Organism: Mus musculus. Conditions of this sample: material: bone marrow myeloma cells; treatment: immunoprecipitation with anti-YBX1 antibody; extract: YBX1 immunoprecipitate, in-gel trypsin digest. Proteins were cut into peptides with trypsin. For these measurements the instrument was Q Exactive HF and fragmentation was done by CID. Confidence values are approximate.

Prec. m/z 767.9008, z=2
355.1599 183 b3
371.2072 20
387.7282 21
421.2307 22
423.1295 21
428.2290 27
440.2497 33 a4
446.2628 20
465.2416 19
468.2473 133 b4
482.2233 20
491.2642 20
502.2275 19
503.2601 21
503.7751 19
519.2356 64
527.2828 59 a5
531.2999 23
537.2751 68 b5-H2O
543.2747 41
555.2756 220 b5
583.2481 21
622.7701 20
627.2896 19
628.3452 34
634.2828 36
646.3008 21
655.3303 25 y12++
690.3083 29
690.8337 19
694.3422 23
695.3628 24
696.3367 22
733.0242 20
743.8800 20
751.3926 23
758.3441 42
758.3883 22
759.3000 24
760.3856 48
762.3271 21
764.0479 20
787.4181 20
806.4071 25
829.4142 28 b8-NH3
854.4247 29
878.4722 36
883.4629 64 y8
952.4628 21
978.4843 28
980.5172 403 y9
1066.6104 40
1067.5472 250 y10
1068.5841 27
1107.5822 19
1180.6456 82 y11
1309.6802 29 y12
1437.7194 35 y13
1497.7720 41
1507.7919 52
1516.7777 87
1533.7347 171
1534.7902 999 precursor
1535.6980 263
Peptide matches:
1. PQEISPPPTANLDR (0.90)
Modified residues: none
Molecular formula: C66H107N19O23
Monoisotopic mass: 1533.7787 Da
Cleavages seen: 6 of 13
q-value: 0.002
Taxon: Mus musculus
Order not shown by the fragments: P7-R14